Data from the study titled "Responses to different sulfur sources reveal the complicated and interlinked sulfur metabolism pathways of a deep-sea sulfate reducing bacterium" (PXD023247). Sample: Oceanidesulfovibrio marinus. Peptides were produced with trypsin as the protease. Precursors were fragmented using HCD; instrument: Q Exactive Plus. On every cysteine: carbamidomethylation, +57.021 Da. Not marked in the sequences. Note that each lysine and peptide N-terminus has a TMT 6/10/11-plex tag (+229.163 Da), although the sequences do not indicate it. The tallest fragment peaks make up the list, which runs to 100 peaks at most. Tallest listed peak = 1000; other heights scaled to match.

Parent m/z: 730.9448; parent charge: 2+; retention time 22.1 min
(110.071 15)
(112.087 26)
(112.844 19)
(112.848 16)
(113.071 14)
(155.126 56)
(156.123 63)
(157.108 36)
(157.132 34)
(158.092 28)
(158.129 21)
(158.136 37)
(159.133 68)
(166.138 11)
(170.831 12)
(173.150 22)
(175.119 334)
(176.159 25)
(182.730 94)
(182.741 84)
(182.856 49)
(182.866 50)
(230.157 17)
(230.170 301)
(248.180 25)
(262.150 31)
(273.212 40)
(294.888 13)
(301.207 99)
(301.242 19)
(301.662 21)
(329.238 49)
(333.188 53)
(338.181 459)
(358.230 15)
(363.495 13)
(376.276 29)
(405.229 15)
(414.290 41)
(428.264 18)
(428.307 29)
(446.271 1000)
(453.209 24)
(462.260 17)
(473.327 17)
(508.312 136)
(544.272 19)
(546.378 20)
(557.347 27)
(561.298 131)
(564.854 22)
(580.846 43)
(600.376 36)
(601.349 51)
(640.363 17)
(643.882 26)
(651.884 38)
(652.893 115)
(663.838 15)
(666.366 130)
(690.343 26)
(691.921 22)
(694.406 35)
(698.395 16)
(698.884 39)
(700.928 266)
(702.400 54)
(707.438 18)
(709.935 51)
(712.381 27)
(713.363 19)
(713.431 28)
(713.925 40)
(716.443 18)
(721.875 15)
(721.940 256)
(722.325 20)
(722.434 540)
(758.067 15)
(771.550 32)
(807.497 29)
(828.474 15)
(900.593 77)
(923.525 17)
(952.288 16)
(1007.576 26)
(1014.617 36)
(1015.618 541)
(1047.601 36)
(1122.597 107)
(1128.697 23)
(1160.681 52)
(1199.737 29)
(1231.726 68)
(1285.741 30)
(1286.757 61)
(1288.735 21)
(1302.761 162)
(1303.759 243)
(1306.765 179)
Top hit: ALKEDLASR (prob. 99%)
Modifications: only the fixed ones
Monoisotopic mass: 1459.8764 Da
Share of listed intensity explained: 54%
Bond coverage: 8 of 8
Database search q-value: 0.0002
Protein: Dissimilatory-type sulfite reductase subunit beta (dsrB, A0A6P1ZKV4)
Location: 113-121
Neutral mass: 1459.875 Da
Residues whose order the peaks leave open: none
Peak annotations:
- imm R-NH3, 112.087
- y1-H2O, 157.108
- y1-NH3, 158.092
- y1, 175.119
- whole tag, 230.170
- y2, 262.150
- a1, 273.212
- b1, 301.207
- y3, 333.188
- b2, 414.290
- y4-H2O, 428.264
- y4, 446.271
- b5++, 508.312
- y5-NH3, 544.272
- y5, 561.298
- b6++, 564.854
- y8++, 580.846
- b7++, 600.376
- b8++, 643.882
- y6, 690.343
- parent-H2O++, 721.940
- parent-NH3++, 722.434
- b3, 771.550
- b4, 900.593
- b5, 1015.618
- y7, 1047.601
- b6, 1128.697
- y8, 1160.681
- b7, 1199.737
- b8, 1286.757